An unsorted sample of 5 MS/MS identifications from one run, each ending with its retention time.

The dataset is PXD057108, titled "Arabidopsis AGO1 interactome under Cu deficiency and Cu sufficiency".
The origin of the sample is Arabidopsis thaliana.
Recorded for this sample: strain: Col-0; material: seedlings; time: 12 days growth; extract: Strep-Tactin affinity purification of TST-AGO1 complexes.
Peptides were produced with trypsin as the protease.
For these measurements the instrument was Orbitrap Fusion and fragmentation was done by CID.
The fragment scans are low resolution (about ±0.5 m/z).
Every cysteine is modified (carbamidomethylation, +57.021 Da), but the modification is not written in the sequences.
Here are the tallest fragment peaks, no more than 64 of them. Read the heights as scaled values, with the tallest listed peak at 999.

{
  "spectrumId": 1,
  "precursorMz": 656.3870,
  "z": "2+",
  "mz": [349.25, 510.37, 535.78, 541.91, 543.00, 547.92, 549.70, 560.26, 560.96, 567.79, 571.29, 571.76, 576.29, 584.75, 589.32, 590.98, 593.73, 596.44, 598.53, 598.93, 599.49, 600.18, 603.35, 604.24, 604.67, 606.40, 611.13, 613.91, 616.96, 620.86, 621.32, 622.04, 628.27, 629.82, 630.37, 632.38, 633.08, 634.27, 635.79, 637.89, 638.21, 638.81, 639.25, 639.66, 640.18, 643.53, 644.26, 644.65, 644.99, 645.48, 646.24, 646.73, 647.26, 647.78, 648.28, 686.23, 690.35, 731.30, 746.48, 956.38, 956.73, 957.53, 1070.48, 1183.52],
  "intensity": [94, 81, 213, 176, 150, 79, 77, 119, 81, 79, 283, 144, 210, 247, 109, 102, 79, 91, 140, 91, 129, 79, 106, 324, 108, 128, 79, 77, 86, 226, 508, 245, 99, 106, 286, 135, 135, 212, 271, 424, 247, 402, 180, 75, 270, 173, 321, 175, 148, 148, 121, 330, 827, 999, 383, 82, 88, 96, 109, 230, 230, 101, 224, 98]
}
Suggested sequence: GIANPLGIKVSDK (0.99)
Assigned peaks: 647.78 is precursor-H2O^2, 571.29 is y11^2, 956.38 is y9, 1070.48 is y10, 535.78 is y10^2, 576.29 is y5, 746.48 is y7, 349.25 is y3
Recorded at 44.5 min

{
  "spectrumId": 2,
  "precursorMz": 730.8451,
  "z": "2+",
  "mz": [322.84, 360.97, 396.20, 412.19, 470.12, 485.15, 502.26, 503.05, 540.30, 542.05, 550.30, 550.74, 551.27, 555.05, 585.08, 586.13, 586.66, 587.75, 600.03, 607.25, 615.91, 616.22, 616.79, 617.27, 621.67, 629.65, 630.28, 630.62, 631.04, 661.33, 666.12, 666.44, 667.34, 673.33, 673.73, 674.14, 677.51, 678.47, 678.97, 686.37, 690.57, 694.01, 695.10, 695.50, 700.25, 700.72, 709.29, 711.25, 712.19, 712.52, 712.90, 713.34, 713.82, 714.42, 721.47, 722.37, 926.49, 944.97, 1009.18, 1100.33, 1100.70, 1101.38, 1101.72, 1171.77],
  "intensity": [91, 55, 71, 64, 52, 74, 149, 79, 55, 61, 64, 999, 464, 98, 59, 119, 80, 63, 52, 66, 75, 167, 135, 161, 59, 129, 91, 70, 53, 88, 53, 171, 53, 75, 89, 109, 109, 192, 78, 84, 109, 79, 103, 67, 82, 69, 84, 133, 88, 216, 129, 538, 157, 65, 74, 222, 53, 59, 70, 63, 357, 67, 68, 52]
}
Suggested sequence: TTSAPPNMDDQKR (0.98)
Assigned peaks: 550.74 is y9^2, 1100.70 is y9, 502.26 is y8^2, 555.05 is b6, 661.33 is y5, 586.66 is y10^2, 360.97 is b4
Recorded at 23.1 min

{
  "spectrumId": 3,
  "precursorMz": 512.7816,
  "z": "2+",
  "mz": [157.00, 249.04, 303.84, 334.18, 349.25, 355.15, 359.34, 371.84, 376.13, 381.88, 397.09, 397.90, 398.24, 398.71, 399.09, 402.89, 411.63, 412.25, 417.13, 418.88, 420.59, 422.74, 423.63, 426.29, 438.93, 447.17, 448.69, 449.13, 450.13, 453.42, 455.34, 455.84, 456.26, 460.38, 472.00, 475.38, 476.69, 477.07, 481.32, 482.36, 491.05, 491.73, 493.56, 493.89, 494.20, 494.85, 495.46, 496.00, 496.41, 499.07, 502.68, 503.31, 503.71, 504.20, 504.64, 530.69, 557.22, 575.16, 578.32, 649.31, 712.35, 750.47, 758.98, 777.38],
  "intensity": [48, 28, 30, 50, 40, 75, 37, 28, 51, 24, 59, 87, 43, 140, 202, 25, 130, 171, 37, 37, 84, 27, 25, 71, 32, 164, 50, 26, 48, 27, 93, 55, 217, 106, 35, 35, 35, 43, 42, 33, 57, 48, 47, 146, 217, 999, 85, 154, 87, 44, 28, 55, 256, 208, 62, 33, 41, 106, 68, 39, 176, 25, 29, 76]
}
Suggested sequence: LAQHQAQTK (0.99)
Assigned peaks: 503.71 is precursor-H2O^2, 456.26 is y8^2, 712.35 is y6, 447.17 is y4, 575.16 is y5, 777.38 is b7, 578.32 is b5, 376.13 is y3, 450.13 is b4, 649.31 is b6
Recorded at 15.6 min

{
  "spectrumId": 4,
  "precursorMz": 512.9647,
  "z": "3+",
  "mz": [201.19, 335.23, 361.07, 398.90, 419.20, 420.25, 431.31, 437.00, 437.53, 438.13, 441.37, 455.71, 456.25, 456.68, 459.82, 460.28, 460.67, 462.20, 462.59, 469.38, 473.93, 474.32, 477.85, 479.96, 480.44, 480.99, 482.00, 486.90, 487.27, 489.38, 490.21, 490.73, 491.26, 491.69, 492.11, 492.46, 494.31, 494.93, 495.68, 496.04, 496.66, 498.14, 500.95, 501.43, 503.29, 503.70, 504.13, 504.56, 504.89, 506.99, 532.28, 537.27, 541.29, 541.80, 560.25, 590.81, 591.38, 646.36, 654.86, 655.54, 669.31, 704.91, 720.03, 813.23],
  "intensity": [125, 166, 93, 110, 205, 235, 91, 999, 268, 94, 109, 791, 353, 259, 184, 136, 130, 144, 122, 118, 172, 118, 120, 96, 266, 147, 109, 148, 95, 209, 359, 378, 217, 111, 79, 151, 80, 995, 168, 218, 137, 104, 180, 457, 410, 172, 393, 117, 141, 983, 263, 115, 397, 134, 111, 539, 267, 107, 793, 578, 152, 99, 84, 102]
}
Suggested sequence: VEKVLEAVHIASNK (0.99)
Assigned peaks: 437.00 is y12^3, 506.99 is precursor-H2O^3, 654.86 is y12^2, 590.81 is y11^2, 503.29 is b9^2, 541.29 is y10^2, 456.25 is b4, 532.28 is y5, 420.25 is y8^2, 419.20 is y4, 669.31 is y6
Recorded at 36.6 min

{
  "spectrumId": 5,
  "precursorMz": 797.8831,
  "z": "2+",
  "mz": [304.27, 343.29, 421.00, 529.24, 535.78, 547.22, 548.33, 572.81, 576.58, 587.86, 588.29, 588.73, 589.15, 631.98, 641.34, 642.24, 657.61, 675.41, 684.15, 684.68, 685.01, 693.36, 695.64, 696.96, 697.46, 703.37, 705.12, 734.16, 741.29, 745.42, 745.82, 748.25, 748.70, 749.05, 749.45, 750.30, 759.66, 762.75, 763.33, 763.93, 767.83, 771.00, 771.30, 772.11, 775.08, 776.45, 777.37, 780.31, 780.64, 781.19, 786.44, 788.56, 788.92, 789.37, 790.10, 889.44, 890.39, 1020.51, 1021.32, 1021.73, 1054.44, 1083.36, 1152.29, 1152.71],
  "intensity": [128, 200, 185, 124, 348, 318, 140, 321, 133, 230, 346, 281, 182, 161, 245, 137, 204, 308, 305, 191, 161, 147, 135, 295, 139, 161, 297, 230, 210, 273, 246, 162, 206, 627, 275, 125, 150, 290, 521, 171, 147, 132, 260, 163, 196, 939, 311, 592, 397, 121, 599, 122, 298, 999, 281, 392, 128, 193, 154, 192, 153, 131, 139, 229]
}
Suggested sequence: VSQEMMITKNEER (0.99)
Assigned peaks: 776.45 is y6, 889.44 is y7, 547.22 is y4, 777.37 is y6 iso1, 675.41 is y5, 788.92 is precursor-H2O^2, 705.12 is y11^2, 1020.51 is y8, 1021.32 is y8 iso1, 548.33 is y4 iso1, 576.58 is y9^2, 304.27 is y2, 890.39 is y7 iso1, 529.24 is y4-H2O
Recorded at 31.5 min